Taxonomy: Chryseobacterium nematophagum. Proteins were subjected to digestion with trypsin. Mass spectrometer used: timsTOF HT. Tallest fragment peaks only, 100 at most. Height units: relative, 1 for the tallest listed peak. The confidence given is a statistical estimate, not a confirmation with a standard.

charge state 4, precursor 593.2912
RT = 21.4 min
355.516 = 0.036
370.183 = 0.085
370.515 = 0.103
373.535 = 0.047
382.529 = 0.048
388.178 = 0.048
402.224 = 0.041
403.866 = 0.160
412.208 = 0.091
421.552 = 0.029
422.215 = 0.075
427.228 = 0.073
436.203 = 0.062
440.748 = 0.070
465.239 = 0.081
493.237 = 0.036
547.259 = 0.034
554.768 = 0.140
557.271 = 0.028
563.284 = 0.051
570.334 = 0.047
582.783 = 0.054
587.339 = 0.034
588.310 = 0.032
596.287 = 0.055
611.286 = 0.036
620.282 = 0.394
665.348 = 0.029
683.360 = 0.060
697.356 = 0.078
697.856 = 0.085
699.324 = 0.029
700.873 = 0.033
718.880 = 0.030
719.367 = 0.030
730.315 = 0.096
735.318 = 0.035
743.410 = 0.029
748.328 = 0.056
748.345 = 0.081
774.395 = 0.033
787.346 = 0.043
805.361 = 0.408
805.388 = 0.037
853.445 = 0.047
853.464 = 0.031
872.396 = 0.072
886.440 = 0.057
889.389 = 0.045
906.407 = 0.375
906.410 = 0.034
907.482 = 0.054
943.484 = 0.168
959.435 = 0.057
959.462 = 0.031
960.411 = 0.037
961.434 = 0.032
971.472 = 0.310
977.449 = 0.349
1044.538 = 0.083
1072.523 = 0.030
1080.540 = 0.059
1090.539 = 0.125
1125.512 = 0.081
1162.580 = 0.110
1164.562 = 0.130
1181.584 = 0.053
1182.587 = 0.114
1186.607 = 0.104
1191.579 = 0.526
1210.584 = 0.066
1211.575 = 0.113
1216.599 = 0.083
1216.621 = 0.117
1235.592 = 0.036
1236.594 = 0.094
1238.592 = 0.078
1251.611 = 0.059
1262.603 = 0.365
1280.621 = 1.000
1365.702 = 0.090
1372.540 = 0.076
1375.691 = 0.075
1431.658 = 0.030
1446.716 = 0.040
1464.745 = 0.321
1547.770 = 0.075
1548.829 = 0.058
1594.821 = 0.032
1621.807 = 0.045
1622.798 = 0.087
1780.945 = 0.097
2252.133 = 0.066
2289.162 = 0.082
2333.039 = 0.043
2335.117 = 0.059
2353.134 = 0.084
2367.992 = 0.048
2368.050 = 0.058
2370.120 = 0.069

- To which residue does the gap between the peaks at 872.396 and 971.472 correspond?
  Subtraction gives 99.076, which matches the residue mass of valine (V) (99.068).

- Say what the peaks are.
  620.282 -> y5, 748.345 -> y6, 805.361 -> y7, 906.410 -> y8, 977.449 -> y9, 1090.539 -> y10, 1262.603 -> y12, 388.178 -> b6++, 872.396 -> b7, 971.472 -> b8, 554.768 -> b9++, 370.183 -> b9+++, 403.866 -> b10+++, 1280.621 -> b11, 697.356 -> b12++, 465.239 -> b12+++, 1464.745 -> b13, 1622.798 -> b15, 787.346 -> y7-H2O, 889.389 -> y8-NH3, 959.435 -> y9-H2O, 960.411 -> y9-NH3, 1072.523 -> y10-H2O, 1044.538 -> b9-CH4SO, 1191.579 -> b10-H2O, 596.287 -> b10-H2O++, 1216.621 -> b11-CH4SO, 1375.691 -> b12-H2O, 1446.716 -> b13-H2O, 1547.770 -> b14-H2O, 774.395 -> b14-H2O++, 943.484 -> a8, 1594.821 -> a15, 370.515 -> b9+++ 13C, 697.856 -> b12++ 13C

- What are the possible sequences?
  RREGM[Oxidation]EPVHTAIATGQGC[Carbamidomethyl]EVR
Match probability: 0.99

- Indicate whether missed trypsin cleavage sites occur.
  2 altogether: after R1 and R2.

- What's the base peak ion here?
  Peak m/z 1280.621 -> b11: the first 11 residues (RREGMEPVHTA), charge 1+.

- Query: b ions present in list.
  b6, b7, b8, b9, b10, b11, b12, b13 and b15.

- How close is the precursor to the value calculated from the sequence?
  The m/z should be 593.2905 in theory, so the error is +1.2 ppm.